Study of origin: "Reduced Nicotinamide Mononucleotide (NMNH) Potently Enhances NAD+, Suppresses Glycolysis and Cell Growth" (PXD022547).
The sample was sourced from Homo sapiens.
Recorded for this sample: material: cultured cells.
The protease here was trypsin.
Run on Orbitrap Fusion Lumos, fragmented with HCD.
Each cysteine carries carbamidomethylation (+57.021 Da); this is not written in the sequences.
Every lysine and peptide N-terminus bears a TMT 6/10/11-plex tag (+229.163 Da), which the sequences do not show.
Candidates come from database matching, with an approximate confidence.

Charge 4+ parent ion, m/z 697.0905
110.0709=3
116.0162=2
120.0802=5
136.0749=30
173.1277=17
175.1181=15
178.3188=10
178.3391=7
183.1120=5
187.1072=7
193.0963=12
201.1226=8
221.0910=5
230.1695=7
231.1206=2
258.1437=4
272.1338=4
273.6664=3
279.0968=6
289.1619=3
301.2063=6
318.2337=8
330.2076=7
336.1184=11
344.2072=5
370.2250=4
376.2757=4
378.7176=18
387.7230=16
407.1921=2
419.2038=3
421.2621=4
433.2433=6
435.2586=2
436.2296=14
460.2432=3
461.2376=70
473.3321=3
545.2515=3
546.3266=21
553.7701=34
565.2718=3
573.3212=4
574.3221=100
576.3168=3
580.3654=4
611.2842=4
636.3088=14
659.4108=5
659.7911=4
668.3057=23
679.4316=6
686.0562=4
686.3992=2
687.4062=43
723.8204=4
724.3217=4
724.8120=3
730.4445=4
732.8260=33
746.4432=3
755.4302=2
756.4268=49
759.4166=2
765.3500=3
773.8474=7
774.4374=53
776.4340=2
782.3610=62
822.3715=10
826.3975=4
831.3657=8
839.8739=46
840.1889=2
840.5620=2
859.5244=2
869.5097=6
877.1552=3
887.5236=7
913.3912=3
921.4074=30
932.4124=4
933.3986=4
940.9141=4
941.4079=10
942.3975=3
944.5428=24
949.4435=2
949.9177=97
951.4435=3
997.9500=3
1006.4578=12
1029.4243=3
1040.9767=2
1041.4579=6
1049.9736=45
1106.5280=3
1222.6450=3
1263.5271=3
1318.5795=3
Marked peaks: y1 = 175.1181 | y2 = 289.1619 | y3 = 436.2296 | y4 = 565.2718 | y5 = 636.3088 | y6 = 765.3500 | y7 = 822.3715 | y9 = 1106.5280 | y9(2+) = 553.7701 | y10(2+) = 611.2842 | y11(2+) = 668.3057 | y12(2+) = 732.8260 | y13(2+) = 782.3610 | y14(2+) = 839.8739 | y15(2+) = 921.4074 | y16(2+) = 949.9177 | y17(2+) = 1006.4578 | y18(2+) = 1049.9736 | b1 = 301.2063 | b2 = 461.2376 | b3 = 574.3221 | b4 = 687.4062 | b5 = 774.4374 | b6 = 887.5236 | b7 = 944.5428 | y2-NH3 = 272.1338 | y3-NH3 = 419.2038 | y8-H2O = 932.4124 | y8-NH3 = 933.3986 | y9-NH3(2+) = 545.2515 | y11-NH3 = 1318.5795 | y11-NH3(2+) = 659.7911 | y12-H2O(2+) = 723.8204 | y13-NH3(2+) = 773.8474 | y14-NH3(2+) = 831.3657 | y16-H2O(2+) = 940.9141 | y16-NH3(2+) = 941.4079 | y17-NH3(2+) = 997.9500 | y18-H2O(2+) = 1040.9767 | y18-NH3(2+) = 1041.4579 | b5-H2O = 756.4268 | b6-H2O = 869.5097 | a2 = 433.2433 | a3 = 546.3266 | a4 = 659.4108 | a5 = 746.4432 | a6 = 859.5244 | IS-CO internal = 173.1277 | IS-H2O internal = 183.1120 | GY-CO internal = 193.0963 | IS internal = 201.1226 | GY internal = 221.0910 | SLG internal = 258.1437 | YD internal = 279.0968 | GYD internal = 336.1184 | imm(F) = 120.0802 | imm(Y) = 136.0749 | intact tag = 230.1695 | y12-H2O(2+) isotope = 724.3217
Matches: {"ACLISLGYDVENDRQGEAEFNR": "99%"}
Mods: only the fixed ones | Molecular formula: C115[13C]4H186N33[15N]O41S | Error: -0.4 ppm | Share of listed intensity explained: 85% | Backbone bonds with an ion: 20 of 21 | Protein: Alpha-actinin-4 (ACTN4, O43707) | Position in protein: 792-813 | Protein's organism: Homo sapiens | Neutral mass: 2784.333 Da